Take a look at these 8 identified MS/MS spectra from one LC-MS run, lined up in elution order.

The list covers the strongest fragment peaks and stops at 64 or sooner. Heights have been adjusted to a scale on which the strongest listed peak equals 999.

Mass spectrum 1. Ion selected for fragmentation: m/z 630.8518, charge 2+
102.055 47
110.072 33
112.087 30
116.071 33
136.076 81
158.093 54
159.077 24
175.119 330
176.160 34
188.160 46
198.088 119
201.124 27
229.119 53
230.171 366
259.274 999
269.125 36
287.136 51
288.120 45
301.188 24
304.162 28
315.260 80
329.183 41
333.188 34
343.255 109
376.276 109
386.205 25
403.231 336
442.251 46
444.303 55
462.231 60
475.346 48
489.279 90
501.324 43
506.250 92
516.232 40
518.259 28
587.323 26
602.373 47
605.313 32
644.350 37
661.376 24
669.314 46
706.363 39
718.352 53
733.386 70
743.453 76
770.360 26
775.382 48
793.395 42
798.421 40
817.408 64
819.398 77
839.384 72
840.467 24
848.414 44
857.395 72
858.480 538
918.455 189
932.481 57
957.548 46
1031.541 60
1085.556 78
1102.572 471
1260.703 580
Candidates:
* (tmt)-LTGELDVER 99%
Intensity explained: 47%
Taxon: Bacillus subtilis
Peak identities:
102.055 47 imm E
110.072 33 ?
112.087 30 imm R-NH3
116.071 33 ?
136.076 81 ?
158.093 54 y1-NH3
159.077 24 ?
175.119 330 y1
176.160 34 ?
188.160 46 ?
198.088 119 ?
201.124 27 ?
229.119 53 ?
230.171 366 tag ion
259.274 999 ?
269.125 36 ?
287.136 51 y2-NH3
288.120 45 TGE internal
301.188 24 ?
304.162 28 y2
315.260 80 a1
329.183 41 ?
333.188 34 ?
343.255 109 b1
376.276 109 ?
386.205 25 y3-NH3
403.231 336 y3
442.251 46 ?
444.303 55 b2
462.231 60 ?
475.346 48 ?
489.279 90 ?
501.324 43 b3
506.250 92 ?
516.232 40 ?
518.259 28 y4
587.323 26 ?
602.373 47 ?
605.313 32 ?
644.350 37 ?
661.376 24 ?
669.314 46 ?
706.363 39 ?
718.352 53 ?
733.386 70 ?
743.453 76 b5
770.360 26 ?
775.382 48 ?
793.395 42 ?
798.421 40 ?
817.408 64 y7
819.398 77 ?
839.384 72 ?
840.467 24 b6-H2O
848.414 44 ?
857.395 72 ?
858.480 538 b6
918.455 189 y8
932.481 57 ?
957.548 46 b7
1031.541 60 ?
1085.556 78 ?
1102.572 471 ?
1260.703 580 p

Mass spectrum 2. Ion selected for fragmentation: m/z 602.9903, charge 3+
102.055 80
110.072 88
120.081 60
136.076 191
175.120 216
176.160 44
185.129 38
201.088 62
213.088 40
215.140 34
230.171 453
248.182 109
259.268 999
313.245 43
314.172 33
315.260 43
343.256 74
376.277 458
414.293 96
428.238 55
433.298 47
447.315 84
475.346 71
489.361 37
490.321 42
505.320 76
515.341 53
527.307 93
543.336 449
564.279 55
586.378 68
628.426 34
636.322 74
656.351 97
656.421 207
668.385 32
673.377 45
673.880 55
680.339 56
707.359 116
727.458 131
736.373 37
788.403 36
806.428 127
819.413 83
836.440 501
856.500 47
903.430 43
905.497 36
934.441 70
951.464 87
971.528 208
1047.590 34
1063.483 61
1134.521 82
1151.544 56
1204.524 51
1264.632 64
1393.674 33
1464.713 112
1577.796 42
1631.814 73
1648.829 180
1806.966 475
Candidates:
* (tmt)-LAEIAEDYEVNRR 99%
Intensity explained: 56%
Taxon: Bacillus subtilis
Peak identities:
102.055 80 imm E
110.072 88 ?
120.081 60 ?
136.076 191 imm Y
175.120 216 y1
176.160 44 ?
185.129 38 IA internal
201.088 62 AE internal
213.088 40 ?
215.140 34 ?
230.171 453 tag ion
248.182 109 ?
259.268 999 ?
313.245 43 ?
314.172 33 AEI internal
315.260 43 a1
343.256 74 b1
376.277 458 ?
414.293 96 b2
428.238 55 y3-NH3
433.298 47 ?
447.315 84 ?
475.346 71 ?
489.361 37 ?
490.321 42 ?
505.320 76 ?
515.341 53 a3
527.307 93 y4-NH3
543.336 449 b3
564.279 55 ?
586.378 68 ?
628.426 34 a4
636.322 74 ?
656.351 97 y5-NH3
656.421 207 b4
668.385 32 ?
673.377 45 y5
673.880 55 ?
680.339 56 ?
707.359 116 ?
727.458 131 b5
736.373 37 ?
788.403 36 ?
806.428 127 ?
819.413 83 y6-NH3
836.440 501 y6
856.500 47 b6
903.430 43 ?
905.497 36 ?
934.441 70 y7-NH3
951.464 87 y7
971.528 208 b7
1047.590 34 ?
1063.483 61 y8-NH3
1134.521 82 y9-NH3
1151.544 56 y9
1204.524 51 ?
1264.632 64 y10
1393.674 33 y11
1464.713 112 y12
1577.796 42 ?
1631.814 73 ?
1648.829 180 ?
1806.966 475 p

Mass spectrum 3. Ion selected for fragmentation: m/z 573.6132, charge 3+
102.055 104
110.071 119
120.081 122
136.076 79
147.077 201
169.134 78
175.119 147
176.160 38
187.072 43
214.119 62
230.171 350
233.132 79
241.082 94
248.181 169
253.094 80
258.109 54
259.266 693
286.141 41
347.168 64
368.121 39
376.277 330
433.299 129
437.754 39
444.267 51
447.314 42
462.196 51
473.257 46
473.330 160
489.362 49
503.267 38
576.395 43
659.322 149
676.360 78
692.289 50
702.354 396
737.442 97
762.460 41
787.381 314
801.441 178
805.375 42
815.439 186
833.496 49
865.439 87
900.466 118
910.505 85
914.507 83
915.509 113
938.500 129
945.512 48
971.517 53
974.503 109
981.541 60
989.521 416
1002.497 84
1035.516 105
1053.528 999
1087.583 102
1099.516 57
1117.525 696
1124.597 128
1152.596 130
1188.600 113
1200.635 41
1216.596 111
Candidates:
* (tmt)-M(ox)LM(ox)LDHDVLGGEQ 90%
Intensity explained: 39%
Taxon: Bacillus subtilis
Peak identities:
102.055 104 imm E
110.071 119 imm H
120.081 122 ?
136.076 79 ?
147.077 201 y1
169.134 78 ?
175.119 147 ?
176.160 38 ?
187.072 43 ?
214.119 62 ?
230.171 350 tag ion
233.132 79 ?
241.082 94 ?
248.181 169 ?
253.094 80 ?
258.109 54 y2-H2O
259.266 693 ?
286.141 41 ?
347.168 64 ?
368.121 39 ?
376.277 330 ?
433.299 129 ?
437.754 39 ?
444.267 51 ?
447.314 42 ?
462.196 51 ?
473.257 46 ?
473.330 160 ?
489.362 49 ?
503.267 38 ?
576.395 43 ?
659.322 149 ?
676.360 78 ?
692.289 50 ?
702.354 396 ?
737.442 97 ?
762.460 41 ?
787.381 314 ?
801.441 178 b5-CH4SO
805.375 42 ?
815.439 186 ?
833.496 49 ?
865.439 87 b5
900.466 118 ?
910.505 85 ?
914.507 83 ?
915.509 113 ?
938.500 129 b6-CH4SO
945.512 48 ?
971.517 53 ?
974.503 109 a6
981.541 60 ?
989.521 416 ?
1002.497 84 b6
1035.516 105 ?
1053.528 999 b7-CH4SO
1087.583 102 ?
1099.516 57 b7-H2O
1117.525 696 b7
1124.597 128 ?
1152.596 130 b8-CH4SO
1188.600 113 a8
1200.635 41 ?
1216.596 111 b8

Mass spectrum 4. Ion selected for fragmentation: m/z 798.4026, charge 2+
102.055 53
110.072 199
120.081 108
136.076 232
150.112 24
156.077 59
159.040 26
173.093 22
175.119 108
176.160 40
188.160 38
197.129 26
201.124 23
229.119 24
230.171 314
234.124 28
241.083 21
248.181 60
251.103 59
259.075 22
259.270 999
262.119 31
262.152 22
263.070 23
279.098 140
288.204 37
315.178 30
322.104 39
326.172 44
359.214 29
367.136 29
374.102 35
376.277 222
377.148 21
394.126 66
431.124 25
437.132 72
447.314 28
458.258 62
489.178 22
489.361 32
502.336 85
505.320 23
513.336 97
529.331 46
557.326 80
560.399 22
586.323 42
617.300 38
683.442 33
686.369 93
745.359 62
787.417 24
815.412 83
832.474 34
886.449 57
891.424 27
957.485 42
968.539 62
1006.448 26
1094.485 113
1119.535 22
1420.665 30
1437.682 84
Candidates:
* (tmt)-EEEQFSDLLTR 90%
Intensity explained: 19%
Taxon: Bacillus subtilis
Peak identities:
102.055 53 imm E
110.072 199 ?
120.081 108 imm F
136.076 232 ?
150.112 24 ?
156.077 59 ?
159.040 26 ?
173.093 22 ?
175.119 108 y1
176.160 40 ?
188.160 38 ?
197.129 26 ?
201.124 23 ?
229.119 24 ?
230.171 314 tag ion
234.124 28 ?
241.083 21 ?
248.181 60 ?
251.103 59 ?
259.075 22 ?
259.270 999 ?
262.119 31 ?
262.152 22 ?
263.070 23 ?
279.098 140 ?
288.204 37 ?
315.178 30 ?
322.104 39 ?
326.172 44 ?
359.214 29 b1
367.136 29 ?
374.102 35 ?
376.277 222 ?
377.148 21 ?
394.126 66 ?
431.124 25 ?
437.132 72 ?
447.314 28 ?
458.258 62 ?
489.178 22 ?
489.361 32 ?
502.336 85 y4
505.320 23 ?
513.336 97 ?
529.331 46 ?
557.326 80 ?
560.399 22 ?
586.323 42 ?
617.300 38 b3
683.442 33 ?
686.369 93 ?
745.359 62 b4
787.417 24 ?
815.412 83 ?
832.474 34 ?
886.449 57 ?
891.424 27 ?
957.485 42 ?
968.539 62 ?
1006.448 26 ?
1094.485 113 b7
1119.535 22 ?
1420.665 30 ?
1437.682 84 ?

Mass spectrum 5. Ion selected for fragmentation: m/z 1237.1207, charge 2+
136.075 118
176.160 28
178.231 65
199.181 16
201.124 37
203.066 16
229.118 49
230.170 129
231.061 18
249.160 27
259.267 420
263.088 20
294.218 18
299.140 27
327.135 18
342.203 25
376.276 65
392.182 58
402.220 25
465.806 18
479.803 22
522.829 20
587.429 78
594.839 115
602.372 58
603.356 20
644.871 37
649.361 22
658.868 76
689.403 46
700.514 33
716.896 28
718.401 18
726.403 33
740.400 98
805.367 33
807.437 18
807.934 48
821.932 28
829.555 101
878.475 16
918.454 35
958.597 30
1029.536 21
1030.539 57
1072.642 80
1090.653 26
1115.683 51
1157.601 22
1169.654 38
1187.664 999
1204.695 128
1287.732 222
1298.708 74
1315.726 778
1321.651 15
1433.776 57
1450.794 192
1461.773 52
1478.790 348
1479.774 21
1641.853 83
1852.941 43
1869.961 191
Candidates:
* (tmt)-K(tmt)IEENDQYYLDLLDDE 99%
Intensity explained: 68%
Taxon: Bacillus subtilis
Peak identities:
136.075 118 imm Y
176.160 28 ?
178.231 65 ?
199.181 16 ?
201.124 37 LD-CO internal
203.066 16 DD-CO internal
229.118 49 LD internal
230.170 129 tag ion
231.061 18 DD internal
249.160 27 ?
259.267 420 ?
263.088 20 y2
294.218 18 ?
299.140 27 YY-CO internal
327.135 18 YY internal
342.203 25 LDL internal
376.276 65 ?
392.182 58 YLD internal
402.220 25 ?
465.806 18 ?
479.803 22 ?
522.829 20 ?
587.429 78 b1
594.839 115 ?
602.372 58 ?
603.356 20 ?
644.871 37 ?
649.361 22 ?
658.868 76 ?
689.403 46 ?
700.514 33 b2
716.896 28 ?
718.401 18 ?
726.403 33 ?
740.400 98 ?
805.367 33 ?
807.437 18 ?
807.934 48 ?
821.932 28 ?
829.555 101 b3
878.475 16 ?
918.454 35 ?
958.597 30 b4
1029.536 21 ?
1030.539 57 ?
1072.642 80 b5
1090.653 26 ?
1115.683 51 ?
1157.601 22 ?
1169.654 38 b6-H2O
1187.664 999 b6
1204.695 128 ?
1287.732 222 a7
1298.708 74 b7-NH3
1315.726 778 b7
1321.651 15 ?
1433.776 57 ?
1450.794 192 a8
1461.773 52 b8-NH3
1478.790 348 b8
1479.774 21 ?
1641.853 83 b9
1852.941 43 b11-NH3
1869.961 191 b11

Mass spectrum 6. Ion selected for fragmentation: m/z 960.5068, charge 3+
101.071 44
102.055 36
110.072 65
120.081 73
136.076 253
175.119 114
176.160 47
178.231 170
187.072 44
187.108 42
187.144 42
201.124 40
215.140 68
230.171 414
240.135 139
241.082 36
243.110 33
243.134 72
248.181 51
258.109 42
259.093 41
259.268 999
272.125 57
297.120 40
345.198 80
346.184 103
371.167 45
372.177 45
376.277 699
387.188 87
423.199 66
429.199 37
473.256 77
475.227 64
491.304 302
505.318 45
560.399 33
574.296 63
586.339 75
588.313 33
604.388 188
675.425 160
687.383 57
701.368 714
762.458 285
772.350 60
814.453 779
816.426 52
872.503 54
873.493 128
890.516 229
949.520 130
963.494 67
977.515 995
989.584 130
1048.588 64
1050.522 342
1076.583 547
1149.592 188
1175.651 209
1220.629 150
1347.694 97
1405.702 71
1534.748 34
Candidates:
* (tmt)-DQLDLYVVGDVDSNQVQSAIDK(tmt) 99%
Intensity explained: 65%
Taxon: Bacillus subtilis
Peak identities:
101.071 44 imm Q
102.055 36 ?
110.072 65 ?
120.081 73 ?
136.076 253 imm Y
175.119 114 ?
176.160 47 ?
178.231 170 ?
187.072 44 ?
187.108 42 ?
187.144 42 ?
201.124 40 ?
215.140 68 ?
230.171 414 tag ion
240.135 139 ?
241.082 36 ?
243.110 33 NQ internal
243.134 72 ?
248.181 51 ?
258.109 42 ?
259.093 41 ?
259.268 999 ?
272.125 57 VGD internal
297.120 40 ?
345.198 80 b1
346.184 103 ?
371.167 45 ?
372.177 45 ?
376.277 699 y1
387.188 87 SAID internal
423.199 66 ?
429.199 37 ?
473.256 77 b2
475.227 64 ?
491.304 302 y2
505.318 45 ?
560.399 33 ?
574.296 63 ?
586.339 75 b3
588.313 33 ?
604.388 188 y3
675.425 160 y4
687.383 57 ?
701.368 714 b4
762.458 285 y5
772.350 60 ?
814.453 779 b5
816.426 52 ?
872.503 54 y6-H2O
873.493 128 y6-NH3
890.516 229 y6
949.520 130 a6
963.494 67 ?
977.515 995 b6
989.584 130 y7
1048.588 64 a7
1050.522 342 ?
1076.583 547 b7
1149.592 188 ?
1175.651 209 b8
1220.629 150 ?
1347.694 97 b10
1405.702 71 ?
1534.748 34 ?

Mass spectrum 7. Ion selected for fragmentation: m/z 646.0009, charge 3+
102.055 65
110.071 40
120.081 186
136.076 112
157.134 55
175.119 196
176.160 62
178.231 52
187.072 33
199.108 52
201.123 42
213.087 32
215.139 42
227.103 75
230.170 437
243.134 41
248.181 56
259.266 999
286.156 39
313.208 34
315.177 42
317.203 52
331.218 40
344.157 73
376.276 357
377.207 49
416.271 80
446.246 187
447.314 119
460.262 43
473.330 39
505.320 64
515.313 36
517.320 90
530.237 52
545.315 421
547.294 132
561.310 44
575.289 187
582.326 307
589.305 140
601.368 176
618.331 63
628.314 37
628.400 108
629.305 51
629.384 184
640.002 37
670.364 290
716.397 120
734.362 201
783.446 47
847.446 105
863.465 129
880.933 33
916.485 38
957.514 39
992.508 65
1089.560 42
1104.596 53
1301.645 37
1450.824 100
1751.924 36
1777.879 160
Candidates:
* (tmt)-M(ox)LEDLPEFDALLER 99%
Intensity explained: 30%
Taxon: Bacillus subtilis
Peak identities:
102.055 65 imm E
110.071 40 ?
120.081 186 imm F
136.076 112 ?
157.134 55 ?
175.119 196 y1
176.160 62 ?
178.231 52 ?
187.072 33 ?
199.108 52 ?
201.123 42 ?
213.087 32 ?
215.139 42 ?
227.103 75 ?
230.170 437 tag ion
243.134 41 ?
248.181 56 ?
259.266 999 ?
286.156 39 y2-H2O
313.208 34 ?
315.177 42 ?
317.203 52 ?
331.218 40 ?
344.157 73 ?
376.276 357 ?
377.207 49 b1
416.271 80 ?
446.246 187 ?
447.314 119 ?
460.262 43 ?
473.330 39 ?
505.320 64 ?
515.313 36 ?
517.320 90 ?
530.237 52 ?
545.315 421 ?
547.294 132 ?
561.310 44 ?
575.289 187 ?
582.326 307 ?
589.305 140 ?
601.368 176 y5
618.331 63 ?
628.314 37 ?
628.400 108 ?
629.305 51 ?
629.384 184 ?
640.002 37 p-H2O^3+
670.364 290 b4-CH4SO
716.397 120 y6
734.362 201 b4
783.446 47 b5-CH4SO
847.446 105 b5
863.465 129 y7
880.933 33 ?
916.485 38 ?
957.514 39 ?
992.508 65 y8
1089.560 42 y9
1104.596 53 ?
1301.645 37 ?
1450.824 100 ?
1751.924 36 ?
1777.879 160 ?

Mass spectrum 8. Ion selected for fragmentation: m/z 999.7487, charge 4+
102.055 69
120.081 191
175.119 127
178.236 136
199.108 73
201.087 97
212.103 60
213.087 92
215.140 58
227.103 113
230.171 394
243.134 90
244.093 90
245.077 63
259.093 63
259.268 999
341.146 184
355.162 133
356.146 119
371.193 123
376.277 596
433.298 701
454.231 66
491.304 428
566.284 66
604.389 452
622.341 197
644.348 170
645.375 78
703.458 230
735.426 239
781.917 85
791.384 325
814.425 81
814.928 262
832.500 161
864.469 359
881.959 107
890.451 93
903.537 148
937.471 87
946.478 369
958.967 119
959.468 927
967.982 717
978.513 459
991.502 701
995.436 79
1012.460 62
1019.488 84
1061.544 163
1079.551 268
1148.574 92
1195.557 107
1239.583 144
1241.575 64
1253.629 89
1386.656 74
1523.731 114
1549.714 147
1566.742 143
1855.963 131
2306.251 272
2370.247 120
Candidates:
* (tmt)-TYQLENTC(cam)FATINPEQPDQLLEEEAEVIDK(tmt) 90%
Intensity explained: 37%
Taxon: Bacillus subtilis
Peak identities:
102.055 69 imm E
120.081 191 imm F
175.119 127 ?
178.236 136 ?
199.108 73 ?
201.087 97 ?
212.103 60 ?
213.087 92 ?
215.140 58 ?
227.103 113 ?
230.171 394 tag ion
243.134 90 ?
244.093 90 ?
245.077 63 ?
259.093 63 ?
259.268 999 ?
341.146 184 NPE internal
355.162 133 PEQ internal
356.146 119 ?
371.193 123 QLE internal
376.277 596 y1
433.298 701 ?
454.231 66 INPE internal
491.304 428 y2
566.284 66 ?
604.389 452 y3
622.341 197 b3
644.348 170 ?
645.375 78 ?
703.458 230 y4
735.426 239 b4
781.917 85 ?
791.384 325 ?
814.425 81 ?
814.928 262 ?
832.500 161 y5
864.469 359 b5
881.959 107 ?
890.451 93 ?
903.537 148 y6
937.471 87 ?
946.478 369 ?
958.967 119 ?
959.468 927 ?
967.982 717 ?
978.513 459 b6
991.502 701 ?
995.436 79 ?
1012.460 62 ?
1019.488 84 ?
1061.544 163 b7-H2O
1079.551 268 b7
1148.574 92 ?
1195.557 107 ?
1239.583 144 b8
1241.575 64 ?
1253.629 89 ?
1386.656 74 b9
1523.731 114 ?
1549.714 147 ?
1566.742 143 ?
1855.963 131 ?
2306.251 272 ?
2370.247 120 ?

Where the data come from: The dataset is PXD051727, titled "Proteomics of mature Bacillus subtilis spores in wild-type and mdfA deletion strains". In terms of species, the sample is from Bacillus subtilis PY79. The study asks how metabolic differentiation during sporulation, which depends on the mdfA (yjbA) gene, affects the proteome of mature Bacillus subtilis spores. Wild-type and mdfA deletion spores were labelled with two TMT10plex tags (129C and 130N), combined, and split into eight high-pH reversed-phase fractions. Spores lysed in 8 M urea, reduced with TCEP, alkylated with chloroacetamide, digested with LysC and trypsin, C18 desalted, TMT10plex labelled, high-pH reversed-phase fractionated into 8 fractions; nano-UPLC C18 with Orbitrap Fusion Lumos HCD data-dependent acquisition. Recorded for this sample: strain: PY79; material: mature spores; extract: high pH reversed-phase peptide fraction; fraction: 1. Protease for the digest: trypsin.